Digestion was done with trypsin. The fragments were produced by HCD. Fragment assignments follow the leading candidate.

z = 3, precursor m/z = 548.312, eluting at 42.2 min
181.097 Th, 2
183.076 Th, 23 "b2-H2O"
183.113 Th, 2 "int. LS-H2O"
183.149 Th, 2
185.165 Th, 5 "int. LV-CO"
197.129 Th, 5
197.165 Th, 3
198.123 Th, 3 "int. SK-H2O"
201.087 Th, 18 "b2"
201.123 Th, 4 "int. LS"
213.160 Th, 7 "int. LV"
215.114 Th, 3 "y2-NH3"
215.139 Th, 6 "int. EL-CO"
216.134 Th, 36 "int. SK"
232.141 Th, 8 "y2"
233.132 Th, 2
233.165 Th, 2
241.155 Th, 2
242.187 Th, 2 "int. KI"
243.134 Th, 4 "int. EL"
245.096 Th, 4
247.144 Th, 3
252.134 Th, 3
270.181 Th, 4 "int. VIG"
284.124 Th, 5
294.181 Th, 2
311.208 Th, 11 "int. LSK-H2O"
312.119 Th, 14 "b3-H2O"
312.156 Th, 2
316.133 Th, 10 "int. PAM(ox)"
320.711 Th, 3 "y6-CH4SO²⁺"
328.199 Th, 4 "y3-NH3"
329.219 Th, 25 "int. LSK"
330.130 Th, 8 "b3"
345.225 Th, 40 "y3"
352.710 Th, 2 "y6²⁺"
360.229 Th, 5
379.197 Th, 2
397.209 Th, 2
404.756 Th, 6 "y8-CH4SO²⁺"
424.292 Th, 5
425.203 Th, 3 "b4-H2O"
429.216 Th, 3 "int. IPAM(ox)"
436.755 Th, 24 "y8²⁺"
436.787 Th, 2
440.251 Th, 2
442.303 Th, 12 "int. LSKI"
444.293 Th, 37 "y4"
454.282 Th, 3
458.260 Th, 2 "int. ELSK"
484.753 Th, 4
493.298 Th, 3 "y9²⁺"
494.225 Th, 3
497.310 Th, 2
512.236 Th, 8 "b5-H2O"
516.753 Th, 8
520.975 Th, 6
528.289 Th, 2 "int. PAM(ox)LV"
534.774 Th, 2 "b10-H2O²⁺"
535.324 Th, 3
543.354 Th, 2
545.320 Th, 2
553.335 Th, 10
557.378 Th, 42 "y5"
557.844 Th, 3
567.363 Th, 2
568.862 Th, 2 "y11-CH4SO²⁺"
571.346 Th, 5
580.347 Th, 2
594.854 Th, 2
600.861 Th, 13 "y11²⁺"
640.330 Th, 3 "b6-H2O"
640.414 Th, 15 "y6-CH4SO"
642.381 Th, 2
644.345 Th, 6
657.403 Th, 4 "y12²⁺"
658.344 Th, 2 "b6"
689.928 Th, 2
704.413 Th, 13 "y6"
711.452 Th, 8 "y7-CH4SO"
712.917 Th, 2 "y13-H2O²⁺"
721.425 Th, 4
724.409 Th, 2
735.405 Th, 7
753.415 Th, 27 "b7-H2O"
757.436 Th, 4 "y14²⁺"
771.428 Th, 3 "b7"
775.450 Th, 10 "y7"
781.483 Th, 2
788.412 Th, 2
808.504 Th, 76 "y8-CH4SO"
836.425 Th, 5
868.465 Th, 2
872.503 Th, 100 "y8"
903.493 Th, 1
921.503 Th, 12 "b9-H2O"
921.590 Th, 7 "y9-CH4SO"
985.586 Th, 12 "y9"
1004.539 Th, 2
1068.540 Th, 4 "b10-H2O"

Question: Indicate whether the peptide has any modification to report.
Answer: Yes. What should be reported: oxidation on M10.

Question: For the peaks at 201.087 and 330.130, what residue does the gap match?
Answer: Here the gap is 129.043, a match for glutamate (E) with its residue mass of 129.043.

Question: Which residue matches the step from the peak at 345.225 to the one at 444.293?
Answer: Delta = 99.068; match: valine (V) (residue mass 99.068).

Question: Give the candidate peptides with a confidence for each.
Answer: {"EAELSKIPAM(ox)LVIGR": 0.99}

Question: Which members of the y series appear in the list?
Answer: y2, y3, y4, y5, y6, y7, y8, y9, y11, y12 and y14.

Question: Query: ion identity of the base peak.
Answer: The ion at m/z 872.503 is y8, corresponding to the last 8 residues (PAMLVIGR), charge 1+.

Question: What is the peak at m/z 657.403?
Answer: That's y12²⁺ at m/z 657.403, in other words the last 12 residues (LSKIPAMLVIGR), charge 2+.